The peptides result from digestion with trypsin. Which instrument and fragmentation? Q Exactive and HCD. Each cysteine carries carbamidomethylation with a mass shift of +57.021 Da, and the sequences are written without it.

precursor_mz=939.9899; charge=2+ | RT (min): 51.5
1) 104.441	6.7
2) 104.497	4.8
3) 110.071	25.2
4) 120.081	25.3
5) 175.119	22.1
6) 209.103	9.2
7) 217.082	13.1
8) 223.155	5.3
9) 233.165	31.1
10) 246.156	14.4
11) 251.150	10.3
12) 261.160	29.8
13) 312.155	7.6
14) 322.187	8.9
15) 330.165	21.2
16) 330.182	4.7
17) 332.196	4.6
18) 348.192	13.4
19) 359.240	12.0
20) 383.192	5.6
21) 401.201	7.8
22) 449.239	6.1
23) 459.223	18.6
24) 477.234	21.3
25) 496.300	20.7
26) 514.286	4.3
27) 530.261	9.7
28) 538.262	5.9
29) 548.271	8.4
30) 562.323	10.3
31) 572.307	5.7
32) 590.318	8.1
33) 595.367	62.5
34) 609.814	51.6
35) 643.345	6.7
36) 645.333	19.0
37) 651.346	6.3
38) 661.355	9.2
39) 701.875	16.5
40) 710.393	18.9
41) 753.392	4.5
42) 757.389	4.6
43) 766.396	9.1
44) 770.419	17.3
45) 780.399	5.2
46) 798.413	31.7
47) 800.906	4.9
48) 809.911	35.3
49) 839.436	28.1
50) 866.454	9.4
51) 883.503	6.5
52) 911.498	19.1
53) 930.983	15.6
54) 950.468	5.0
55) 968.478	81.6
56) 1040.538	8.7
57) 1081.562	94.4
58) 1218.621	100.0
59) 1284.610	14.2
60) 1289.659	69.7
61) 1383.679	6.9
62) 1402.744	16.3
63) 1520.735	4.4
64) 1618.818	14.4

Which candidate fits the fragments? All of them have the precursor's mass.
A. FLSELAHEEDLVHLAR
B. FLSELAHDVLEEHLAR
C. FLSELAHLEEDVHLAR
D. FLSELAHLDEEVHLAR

FLSELAHLEEDVHLAR (C).

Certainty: 99%
Fragment ions: 110.071 immonium H, 120.081 immonium F, 175.119 y1, 209.103 internal AH, 217.082 internal SE, 223.155 internal HL-CO, 233.165 a2, 246.156 y2, 251.150 internal HL, 261.160 b2, 312.155 internal LSE-H2O, 322.187 internal LAH, 330.165 internal LSE, 330.182 b3-H2O, 348.192 b3, 359.240 y3, 401.201 internal SELA, 449.239 a4, 459.223 b4-H2O, 477.234 b4, 496.300 y4, 562.323 a5, 572.307 b5-H2O, 590.318 b5, 595.367 y5, 609.814 y10 2+, 643.345 b6-H2O, 645.333 y11 2+, 661.355 b6, 701.875 y12 2+, 710.393 y6, 757.389 y13-H2O 2+, 766.396 y13 2+, 770.419 a7, 780.399 b7-H2O, 798.413 b7, 800.906 y14-H2O 2+, 809.911 y14 2+, 839.436 y7, 866.454 y15 2+, 883.503 a8, 911.498 b8, 930.983 prec-H2O 2+, 950.468 y8-H2O, 968.478 y8, 1040.538 b9, 1081.562 y9, 1218.621 y10, 1284.610 b11, 1289.659 y11, 1383.679 b12, 1402.744 y12, 1520.735 b13, 1618.818 y14